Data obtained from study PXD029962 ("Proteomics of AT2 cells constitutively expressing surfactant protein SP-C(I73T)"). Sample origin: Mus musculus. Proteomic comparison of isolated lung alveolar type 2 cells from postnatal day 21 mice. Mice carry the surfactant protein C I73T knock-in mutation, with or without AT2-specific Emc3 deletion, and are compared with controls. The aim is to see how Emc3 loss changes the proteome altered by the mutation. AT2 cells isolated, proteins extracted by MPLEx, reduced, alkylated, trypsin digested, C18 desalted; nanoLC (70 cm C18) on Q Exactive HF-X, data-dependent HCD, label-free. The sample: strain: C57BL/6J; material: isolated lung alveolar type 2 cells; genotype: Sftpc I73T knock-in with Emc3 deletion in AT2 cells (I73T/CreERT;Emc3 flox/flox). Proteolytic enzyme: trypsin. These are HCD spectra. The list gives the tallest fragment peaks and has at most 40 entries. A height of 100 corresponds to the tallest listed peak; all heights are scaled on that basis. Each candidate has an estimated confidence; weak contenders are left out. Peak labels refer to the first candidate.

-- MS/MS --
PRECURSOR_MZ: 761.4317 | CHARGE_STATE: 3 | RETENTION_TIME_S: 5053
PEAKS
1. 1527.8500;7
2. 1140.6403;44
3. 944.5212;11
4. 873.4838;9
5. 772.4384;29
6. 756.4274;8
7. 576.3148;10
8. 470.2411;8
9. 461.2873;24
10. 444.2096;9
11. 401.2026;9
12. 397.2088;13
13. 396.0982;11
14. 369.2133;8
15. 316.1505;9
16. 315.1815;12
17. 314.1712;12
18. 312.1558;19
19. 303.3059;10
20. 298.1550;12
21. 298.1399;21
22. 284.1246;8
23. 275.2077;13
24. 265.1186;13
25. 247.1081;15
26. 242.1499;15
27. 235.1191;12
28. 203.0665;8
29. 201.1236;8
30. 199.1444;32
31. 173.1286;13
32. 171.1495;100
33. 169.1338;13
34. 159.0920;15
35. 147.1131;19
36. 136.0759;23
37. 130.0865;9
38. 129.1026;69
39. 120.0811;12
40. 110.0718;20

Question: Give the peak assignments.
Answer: y1-H2O at 129.10, y1-NH3 at 130.09, y1 at 147.11, imm(W) at 159.09, a2 at 171.15, int. SL-CO at 173.13, b2 at 199.14, int. SL at 201.12, int. DS at 203.07, int. LQ at 242.15, y2 at 275.21, int. DSL-H2O at 298.14, int. PVD at 312.16, b3 at 314.17, int. WK at 315.18, int. DSL at 316.15, int. PVAT at 369.21, b4 at 401.20, int. DSLQ at 444.21, y3 at 461.29, y4 at 576.31, y6 at 772.44, y7 at 873.48, y8 at 944.52, y10 at 1140.64, y14 at 1527.85

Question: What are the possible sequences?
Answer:
* VVDSLQLTGTKPVATPVDWKK: very strong, 99%

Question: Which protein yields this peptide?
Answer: Peroxiredoxin-6 (Prdx6, O08709), residues 163 to 183.

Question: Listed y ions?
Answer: y1, y2, y3, y4, y6, y7, y8, y10 and y14.

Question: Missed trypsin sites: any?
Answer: Cleavage did not occur after K20; the total is 1.

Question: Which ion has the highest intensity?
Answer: m/z 171.1495 is assigned as a2, that is, the first 2 residues (VV), charge 1+, minus CO.